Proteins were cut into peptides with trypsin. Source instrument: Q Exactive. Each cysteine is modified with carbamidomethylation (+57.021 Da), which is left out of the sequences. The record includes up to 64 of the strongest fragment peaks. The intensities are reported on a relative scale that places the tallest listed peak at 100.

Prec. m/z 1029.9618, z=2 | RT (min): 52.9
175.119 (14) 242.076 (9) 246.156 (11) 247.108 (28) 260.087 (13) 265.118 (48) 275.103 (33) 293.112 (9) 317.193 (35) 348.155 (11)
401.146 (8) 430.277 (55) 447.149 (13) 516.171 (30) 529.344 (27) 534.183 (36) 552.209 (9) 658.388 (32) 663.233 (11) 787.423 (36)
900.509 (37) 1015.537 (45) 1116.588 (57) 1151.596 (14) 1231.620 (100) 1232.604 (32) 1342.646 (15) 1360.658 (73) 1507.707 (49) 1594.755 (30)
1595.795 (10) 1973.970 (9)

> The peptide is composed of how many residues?
It contains 18 residues.

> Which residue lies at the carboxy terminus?
R (arginine).

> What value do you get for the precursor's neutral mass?
2057.909 Da, obtained as 2 × (m/z − 1.00728).

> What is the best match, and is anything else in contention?
EYGDSFEDTDLEEVLAAR (secure, 99%)

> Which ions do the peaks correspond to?
y11: 1231.620
y12: 1360.658
y10: 1116.588
y4: 430.277
y13: 1507.707
a2: 265.118
y9: 1015.537
y8: 900.509
b5-H2O: 534.183
y7: 787.423
y3: 317.193
b2-H2O: 275.103
y6: 658.388
y14: 1594.755
y5: 529.344
y12-H2O: 1342.646
y1: 175.119
internal GDS: 260.087
b4-H2O: 447.149
y2: 246.156
b2: 293.112
internal GDS-H2O: 242.076